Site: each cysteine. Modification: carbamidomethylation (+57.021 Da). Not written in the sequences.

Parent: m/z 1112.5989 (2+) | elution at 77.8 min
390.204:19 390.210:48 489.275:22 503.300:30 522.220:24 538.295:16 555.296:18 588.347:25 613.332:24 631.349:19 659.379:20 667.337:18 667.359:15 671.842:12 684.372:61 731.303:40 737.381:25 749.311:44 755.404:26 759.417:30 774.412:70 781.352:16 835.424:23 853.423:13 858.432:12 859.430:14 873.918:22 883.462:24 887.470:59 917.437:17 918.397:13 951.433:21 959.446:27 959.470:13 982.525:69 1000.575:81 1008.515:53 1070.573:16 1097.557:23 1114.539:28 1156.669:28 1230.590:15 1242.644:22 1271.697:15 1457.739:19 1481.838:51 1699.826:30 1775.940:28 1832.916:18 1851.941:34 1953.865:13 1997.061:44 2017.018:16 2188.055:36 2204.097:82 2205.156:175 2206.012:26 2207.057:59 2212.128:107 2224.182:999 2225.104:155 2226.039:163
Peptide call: NINTLQAQVQNLQQQLNTR 0.99
Mods: none | Formula: C92H158N32O32 | Calculated monoisotopic mass: 2223.1720 Da | Matched intensity: 47% | Backbone bonds with an ion: 10 of 18 | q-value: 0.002 | Neutral mass: 2223.183 Da | Order taken from the database: N1-I2, N3-Q6, Q10-L12, N17-R19
Peak assignments: 390.21 [y3], 503.30 [y4], 538.30 [b5-H2O], 613.33 [y5-H2O], 631.35 [y5], 667.34 [b6-NH3], 684.37 [b6], 737.38 [b7-H2O], 755.40 [b7], 759.42 [y6], 883.46 [b8], 887.47 [y7], 982.53 [b9], 1097.56 [y9-NH3], 1242.64 [y10], 1997.06 [y17], 2224.18 [parent]

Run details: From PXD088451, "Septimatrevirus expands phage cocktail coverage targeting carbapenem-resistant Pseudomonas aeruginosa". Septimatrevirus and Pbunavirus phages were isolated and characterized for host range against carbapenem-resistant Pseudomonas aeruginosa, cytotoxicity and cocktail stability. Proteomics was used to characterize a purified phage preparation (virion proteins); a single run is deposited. The protein sample was treated with trypsin for digestion. Measured on timsTOF HT.